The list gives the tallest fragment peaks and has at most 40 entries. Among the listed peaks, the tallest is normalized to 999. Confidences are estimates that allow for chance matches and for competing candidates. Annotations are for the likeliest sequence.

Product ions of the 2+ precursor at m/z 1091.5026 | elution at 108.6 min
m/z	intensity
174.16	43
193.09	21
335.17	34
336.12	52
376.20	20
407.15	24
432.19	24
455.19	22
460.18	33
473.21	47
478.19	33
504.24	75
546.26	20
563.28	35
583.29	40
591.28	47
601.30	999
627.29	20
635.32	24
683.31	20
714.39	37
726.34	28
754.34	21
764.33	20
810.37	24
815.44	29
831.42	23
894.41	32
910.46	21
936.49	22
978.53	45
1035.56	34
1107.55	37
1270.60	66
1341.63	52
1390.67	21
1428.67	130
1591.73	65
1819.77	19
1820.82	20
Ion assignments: y5 = 601.30 | y12 = 1428.67 | y4 = 504.24 | y10 = 1270.60 | y13 = 1591.73 | internal GYD = 336.12 | y11 = 1341.63 | b6 = 591.28 | y5-H2O = 583.29 | y9 = 1107.55 | y6 = 714.39 | a6 = 563.28 | b5 = 478.19 | b5-H2O = 460.18 | b9-H2O = 894.41 | y7 = 815.44 | a7 = 726.34 | internal PPME = 455.19 | b7 = 754.34 | y10-NH3^2 = 627.29
Leading candidate: AAGYDLYSAYEYTIPPMEK (confident, 99%)
Modifications: none | Molecular formula: C101H144N20O32S | Theoretical neutral mass: 2180.9976 Da | Share of listed intensity explained: 78% | Cleavages seen: 10 of 18 | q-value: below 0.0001 | Measured neutral mass: 2180.991 Da | Order taken from the database: A1-D5, E11-Y12, P16-K19

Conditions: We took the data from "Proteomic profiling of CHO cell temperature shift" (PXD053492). The sample was sourced from Cricetulus griseus. The sample: strain: CHO-K1 (monoclonal antibody producing); material: cells; medium: SFM-II; treatment: temperature shift to 31 °C. The sample was digested using trypsin. These are HCD spectra acquired on Orbitrap Eclipse.